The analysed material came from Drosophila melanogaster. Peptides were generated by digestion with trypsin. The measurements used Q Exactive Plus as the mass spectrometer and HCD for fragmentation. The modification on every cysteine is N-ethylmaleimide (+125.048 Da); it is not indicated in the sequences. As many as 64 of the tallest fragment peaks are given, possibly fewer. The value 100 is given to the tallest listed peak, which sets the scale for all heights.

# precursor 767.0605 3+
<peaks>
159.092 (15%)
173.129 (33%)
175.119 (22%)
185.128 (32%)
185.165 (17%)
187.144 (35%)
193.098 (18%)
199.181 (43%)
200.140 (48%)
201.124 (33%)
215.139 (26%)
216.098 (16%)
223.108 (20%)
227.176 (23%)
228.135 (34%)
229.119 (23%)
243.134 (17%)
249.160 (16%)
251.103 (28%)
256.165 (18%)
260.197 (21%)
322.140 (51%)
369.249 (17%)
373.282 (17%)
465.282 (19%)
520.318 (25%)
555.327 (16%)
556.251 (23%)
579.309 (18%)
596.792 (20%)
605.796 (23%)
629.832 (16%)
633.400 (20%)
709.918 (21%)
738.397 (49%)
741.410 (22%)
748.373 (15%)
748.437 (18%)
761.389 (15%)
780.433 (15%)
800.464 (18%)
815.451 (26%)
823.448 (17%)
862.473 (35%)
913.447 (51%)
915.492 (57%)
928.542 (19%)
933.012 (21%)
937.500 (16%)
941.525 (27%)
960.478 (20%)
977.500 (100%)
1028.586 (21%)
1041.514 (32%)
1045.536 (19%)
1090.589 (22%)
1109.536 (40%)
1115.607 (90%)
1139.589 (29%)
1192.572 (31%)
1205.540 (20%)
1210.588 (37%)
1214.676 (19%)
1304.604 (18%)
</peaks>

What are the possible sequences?
K(+8)GEHLEILNDTQGDWWLAR(+10)
P(correct): 99%

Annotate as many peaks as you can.
y7 = 913.447 | y1 = 185.128 | y8 = 1041.514 | b10-H2O = 1139.589 | b7 = 815.451 | y5 = 741.410 | b8 = 928.542 | b10^2 = 579.309 | y2 = 256.165 | y3 = 369.249 | y4 = 555.327 | b11^2 = 629.832 | imm W = 159.092 | precursor-NH3^3 = 761.389
Probably mixed in: IITHPNFNGNTLDNDIM(ox)LIK (3+), giving b2 = 227.176 | y2 = 260.197 | y3 = 373.282 | b4 = 465.282 | y4 = 520.318 | y5 = 633.400 | b7 = 823.448 | y7 = 862.473 | y8 = 977.500 | y9 = 1090.589